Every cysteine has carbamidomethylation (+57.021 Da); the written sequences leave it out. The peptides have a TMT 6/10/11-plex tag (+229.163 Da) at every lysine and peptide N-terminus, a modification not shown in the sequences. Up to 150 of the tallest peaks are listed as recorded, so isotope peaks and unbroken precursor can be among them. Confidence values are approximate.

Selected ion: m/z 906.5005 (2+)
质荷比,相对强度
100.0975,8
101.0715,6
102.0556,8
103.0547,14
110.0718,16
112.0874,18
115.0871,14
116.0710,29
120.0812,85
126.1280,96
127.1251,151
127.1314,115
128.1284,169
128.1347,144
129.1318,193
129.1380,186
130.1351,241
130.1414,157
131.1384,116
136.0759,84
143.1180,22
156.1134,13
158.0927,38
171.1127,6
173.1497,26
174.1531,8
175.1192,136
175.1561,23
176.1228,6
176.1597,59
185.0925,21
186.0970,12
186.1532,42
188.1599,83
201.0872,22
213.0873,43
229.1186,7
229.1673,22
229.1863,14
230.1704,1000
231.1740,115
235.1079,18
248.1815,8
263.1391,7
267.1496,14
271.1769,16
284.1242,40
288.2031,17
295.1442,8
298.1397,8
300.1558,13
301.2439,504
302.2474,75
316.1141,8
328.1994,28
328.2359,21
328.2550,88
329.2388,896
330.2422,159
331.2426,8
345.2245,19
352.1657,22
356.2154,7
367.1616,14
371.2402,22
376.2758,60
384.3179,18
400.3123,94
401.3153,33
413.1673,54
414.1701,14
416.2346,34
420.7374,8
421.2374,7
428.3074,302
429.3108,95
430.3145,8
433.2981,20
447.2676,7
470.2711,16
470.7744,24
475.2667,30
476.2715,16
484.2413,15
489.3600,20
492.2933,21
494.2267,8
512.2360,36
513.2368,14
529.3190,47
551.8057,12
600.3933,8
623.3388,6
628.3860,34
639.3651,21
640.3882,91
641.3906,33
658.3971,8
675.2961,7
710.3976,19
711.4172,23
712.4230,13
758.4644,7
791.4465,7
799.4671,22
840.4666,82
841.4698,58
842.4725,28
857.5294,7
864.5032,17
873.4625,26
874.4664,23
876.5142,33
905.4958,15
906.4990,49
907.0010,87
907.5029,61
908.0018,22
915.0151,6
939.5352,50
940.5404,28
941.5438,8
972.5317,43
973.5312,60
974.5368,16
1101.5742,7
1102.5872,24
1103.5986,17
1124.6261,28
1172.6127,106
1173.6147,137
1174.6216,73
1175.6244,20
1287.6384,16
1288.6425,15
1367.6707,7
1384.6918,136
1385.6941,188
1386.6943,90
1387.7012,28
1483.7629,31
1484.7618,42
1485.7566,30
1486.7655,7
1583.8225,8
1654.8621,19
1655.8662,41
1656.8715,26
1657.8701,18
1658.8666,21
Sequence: VVPDAEVYAFFGLR
Match probability: 99%
Mods: only the fixed ones
Molecular formula: C84[13C]4H131N18[15N]O22
Theoretical neutral mass: 1810.9821 Da
Mass error: +2.4 ppm
Explained intensity: 85%
Bond coverage: 13 of 13
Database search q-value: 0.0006
Observed mass: 1810.986 Da
Labelled peaks: [(102.0556, "imm E"), (112.0874, "imm R-NH3"), (120.0812, "imm F"), (126.1280, "tag reporter"), (127.1251, "tag reporter"), (127.1314, "tag reporter"), (128.1284, "tag reporter"), (128.1347, "tag reporter"), (129.1318, "tag reporter"), (129.1380, "tag reporter"), (130.1351, "tag reporter"), (130.1414, "tag reporter"), (131.1384, "tag reporter"), (136.0759, "imm Y"), (143.1180, "internal GL-CO"), (158.0927, "y1-NH3"), (171.1127, "internal GL"), (175.1192, "y1"), (176.1228, "y1 isotope"), (185.0925, "internal PD-CO"), (201.0872, "internal AE"), (213.0873, "internal PD"), (229.1186, "internal EV"), (230.1704, "tag ion"), (231.1740, "tag ion isotope"), (235.1079, "internal YA"), (263.1391, "internal VY"), (267.1496, "internal FF-CO"), (271.1769, "y2-NH3"), (284.1242, "internal PDA"), (288.2031, "y2"), (295.1442, "internal FF"), (300.1558, "internal AEV"), (301.2439, "a1"), (302.2474, "a1 isotope"), (316.1141, "internal DAE"), (328.1994, "y3-NH3"), (329.2388, "b1"), (330.2422, "b1 isotope"), (331.2426, "b1 2nd isotope"), (345.2245, "y3"), (352.1657, "internal FFG"), (400.3123, "a2"), (401.3153, "a2 isotope"), (413.1673, "internal PDAE"), (414.1701, "internal PDAE isotope"), (428.3074, "b2"), (429.3108, "b2 isotope"), (430.3145, "b2 2nd isotope"), (475.2667, "y4-NH3"), (476.2715, "y4-NH3 isotope"), (492.2933, "y4"), (512.2360, "internal PDAEV"), (513.2368, "internal PDAEV isotope"), (639.3651, "y5"), (640.3882, "b4"), (641.3906, "b4 isotope"), (675.2961, "internal PDAEVY"), (710.3976, "y6"), (840.4666, "b6"), (841.4698, "b6 isotope"), (842.4725, "b6 2nd isotope"), (873.4625, "y7"), (874.4664, "y7 isotope"), (906.4990, "precursor 2+"), (907.0010, "precursor 2+ isotope"), (907.5029, "precursor 2+ 2nd isotope"), (908.0018, "precursor 2+ 3rd isotope"), (939.5352, "b7"), (940.5404, "b7 isotope"), (941.5438, "b7 2nd isotope"), (972.5317, "y8"), (1101.5742, "y9"), (1172.6127, "y10"), (1173.6147, "y10 isotope"), (1174.6216, "y10 2nd isotope"), (1175.6244, "y10 3rd isotope"), (1287.6384, "y11"), (1288.6425, "y11 isotope"), (1367.6707, "y12-NH3"), (1384.6918, "y12"), (1385.6941, "y12 isotope"), (1386.6943, "y12 2nd isotope"), (1387.7012, "y12 3rd isotope"), (1483.7629, "y13"), (1484.7618, "y13 isotope"), (1485.7566, "y13 2nd isotope"), (1486.7655, "y13 3rd isotope")]

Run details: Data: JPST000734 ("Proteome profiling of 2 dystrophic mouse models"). The material is from Mus musculus. Sample conditions: strain: C57BL/6 background; material: tibialis anterior muscle; health: mixed: healthy and Duchenne muscular dystrophy models; time: 16 weeks of age; multiplexed genotypes: wild type, mdx, mdx52 (3 mice each); fraction: IEF fraction 37. The proteins had been digested by trypsin. Fragmentation by HCD; spectra measured on Q Exactive.